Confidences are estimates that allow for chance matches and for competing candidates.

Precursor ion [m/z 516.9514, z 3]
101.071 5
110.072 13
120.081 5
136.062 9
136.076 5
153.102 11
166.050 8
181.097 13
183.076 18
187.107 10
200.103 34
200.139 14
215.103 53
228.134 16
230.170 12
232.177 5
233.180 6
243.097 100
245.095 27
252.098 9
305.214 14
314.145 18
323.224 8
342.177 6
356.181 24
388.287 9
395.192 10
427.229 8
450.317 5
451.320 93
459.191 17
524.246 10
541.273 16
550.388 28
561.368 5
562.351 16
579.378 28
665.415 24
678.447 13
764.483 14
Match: AQNLNPM(ox)VDVK(tmtpro)
P(correct): 0.99
Modifications: oxidation on M7 and a TMTpro tag on K11 | Calculated monoisotopic mass: 1547.8302 Da | Intensity explained: 41% | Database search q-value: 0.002 | Source protein: SUMO-activating enzyme subunit 1 (SAE1, Q9UBE0) | Location: 99-109 | Protein's organism: Homo sapiens | Observed mass: 1547.832 Da | Order taken from the database: A1-Q2, P6-M7
Annotated peaks: 101.071 -> immonium Q, 183.076 -> b(2)-NH3, 200.103 -> b(2), 305.214 -> tag ion, 314.145 -> b(3), 342.177 -> NLN internal, 427.229 -> b(4), 451.320 -> y(1), 459.191 -> PM(ox)VD internal, 524.246 -> b(5)-NH3, 541.273 -> b(5), 550.388 -> y(2), 665.415 -> y(3), 764.483 -> y(4)

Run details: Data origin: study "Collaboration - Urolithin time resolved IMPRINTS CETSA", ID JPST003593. The sample was prepared from Homo sapiens. Time-resolved IMPRINTS-CETSA was used to profile changes in protein thermal stability and abundance in HEK293 cells treated with urolithin. Cells from three biological replicates treated with DMSO or urolithin for 30 min, 2 h, 6 h and 12 h were heated and multiplexed with TMT16 labels, and each multiplex was fractionated before LC-MS. HEK293 cells treated, heat-challenged (IMPRINTS-CETSA), soluble proteins digested, TMT16-labelled, pooled and fractionated offline; fractions analysed by LC-MS/MS on a Q Exactive. enzyme=trypsin. Precursors were fragmented using HCD; instrument: Q Exactive.